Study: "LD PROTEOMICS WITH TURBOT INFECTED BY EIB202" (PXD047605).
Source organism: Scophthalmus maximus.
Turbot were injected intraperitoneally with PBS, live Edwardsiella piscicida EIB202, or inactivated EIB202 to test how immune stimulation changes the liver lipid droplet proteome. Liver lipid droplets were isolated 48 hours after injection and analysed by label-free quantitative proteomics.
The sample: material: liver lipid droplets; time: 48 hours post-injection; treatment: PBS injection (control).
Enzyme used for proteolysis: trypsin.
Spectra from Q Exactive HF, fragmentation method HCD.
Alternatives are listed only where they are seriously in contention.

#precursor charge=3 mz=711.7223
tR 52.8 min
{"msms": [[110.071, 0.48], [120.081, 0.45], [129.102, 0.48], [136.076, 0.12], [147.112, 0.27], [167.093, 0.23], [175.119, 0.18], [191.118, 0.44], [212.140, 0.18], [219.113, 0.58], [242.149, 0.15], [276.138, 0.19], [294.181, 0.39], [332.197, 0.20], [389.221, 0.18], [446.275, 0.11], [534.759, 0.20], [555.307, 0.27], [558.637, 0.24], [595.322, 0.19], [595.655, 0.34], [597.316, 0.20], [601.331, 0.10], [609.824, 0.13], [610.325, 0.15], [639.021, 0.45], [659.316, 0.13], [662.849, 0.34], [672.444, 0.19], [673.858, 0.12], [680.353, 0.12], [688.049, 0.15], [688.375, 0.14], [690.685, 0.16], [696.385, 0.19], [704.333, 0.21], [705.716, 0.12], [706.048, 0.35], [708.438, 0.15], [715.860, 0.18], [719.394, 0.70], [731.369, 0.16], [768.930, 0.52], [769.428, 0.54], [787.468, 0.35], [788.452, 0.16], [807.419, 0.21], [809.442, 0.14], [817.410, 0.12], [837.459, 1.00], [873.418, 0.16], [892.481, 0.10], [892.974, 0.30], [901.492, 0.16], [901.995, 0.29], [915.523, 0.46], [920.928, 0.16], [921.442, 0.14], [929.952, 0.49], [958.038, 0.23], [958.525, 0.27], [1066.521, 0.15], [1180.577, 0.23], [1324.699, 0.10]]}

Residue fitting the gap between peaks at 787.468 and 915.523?
Measured gap 128.055 versus residue mass 128.059: a match to glutamine (Q).

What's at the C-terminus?
Arginine (R)

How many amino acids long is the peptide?
A total of 18 residues.

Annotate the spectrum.
* 175.119 = y1 +R
* 446.275 = y4 +SAI
* 672.444 = y6 +LL
* 787.468 = y7 +D
* 915.523 = y8 +Q
* 555.307 = y9^2+ +H(+57.02)
* 1324.699 = y11 +SQ
* 662.849 = y11^2+
* 719.394 = y12^2+ +L
* 768.930 = y13^2+ +V
* 837.459 = y14^2+ +H
* 901.492 = y15^2+ +Q
* 601.331 = y15^3+
* 958.038 = y16^2+ +L
* 639.021 = y16^3+
* 688.049 = y17^3+ +F
* 219.113 = b2 +AF
* 332.197 = b3 +L
* 597.316 = b5 +QH
* 696.385 = b6 +V
* 609.824 = b10^2+
* 673.858 = b11^2+ +Q
* 731.369 = b12^2+ +D
* 610.325 = y10-H2O^2+
* 892.481 = y15-H2O^2+
* 892.974 = y15-NH3^2+
* 191.118 = a2
* 705.716 = precursor-H2O^3+
* 706.048 = precursor-NH3^3+
* 242.149 = int(LQ)
* 389.221 = int(FLQ)
* 110.071 = imm H
* 120.081 = imm F
* 769.428 = y13^2+ 13C
* 901.995 = y15^2+ 13C

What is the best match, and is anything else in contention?
AFLQHVLSQH(+57.02)QDLLSAIR, 0.90